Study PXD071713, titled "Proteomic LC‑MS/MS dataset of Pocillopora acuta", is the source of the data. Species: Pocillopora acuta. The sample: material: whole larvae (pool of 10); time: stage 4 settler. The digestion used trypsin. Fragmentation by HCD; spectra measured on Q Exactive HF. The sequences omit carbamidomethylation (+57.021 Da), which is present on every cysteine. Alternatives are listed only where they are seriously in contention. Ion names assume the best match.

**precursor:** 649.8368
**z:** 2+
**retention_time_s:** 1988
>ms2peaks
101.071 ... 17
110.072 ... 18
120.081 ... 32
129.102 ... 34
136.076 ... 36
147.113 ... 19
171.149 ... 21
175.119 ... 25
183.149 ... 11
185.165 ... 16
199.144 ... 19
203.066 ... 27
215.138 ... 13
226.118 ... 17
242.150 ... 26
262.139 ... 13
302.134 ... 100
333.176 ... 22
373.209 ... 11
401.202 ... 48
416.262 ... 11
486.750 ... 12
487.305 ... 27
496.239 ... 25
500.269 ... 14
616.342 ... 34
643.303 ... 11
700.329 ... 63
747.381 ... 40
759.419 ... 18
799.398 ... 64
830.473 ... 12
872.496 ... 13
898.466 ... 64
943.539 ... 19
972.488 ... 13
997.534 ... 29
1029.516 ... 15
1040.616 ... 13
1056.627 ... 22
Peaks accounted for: 147.113 -> y1, 262.139 -> y2, 333.176 -> y3, 496.239 -> y4, 643.303 -> y5, 700.329 -> y6, 799.398 -> y7, 898.466 -> y8, 997.534 -> y9, 203.066 -> b2, 302.134 -> b3, 401.202 -> b4, 500.269 -> b5, 129.102 -> y1-18, 373.209 -> a4, 171.149 -> int VV-28, 199.144 -> int VV, 120.081 -> immonium F, 136.076 -> immonium Y
Leading candidate: SDVVVVGFYADK (0.99)
PTMs: none
Calculated mass: 1297.6554 Da
Bond coverage: 10 of 11
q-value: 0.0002
Measured neutral mass: 1297.659 Da
Residues whose order the peaks leave open: S1-D2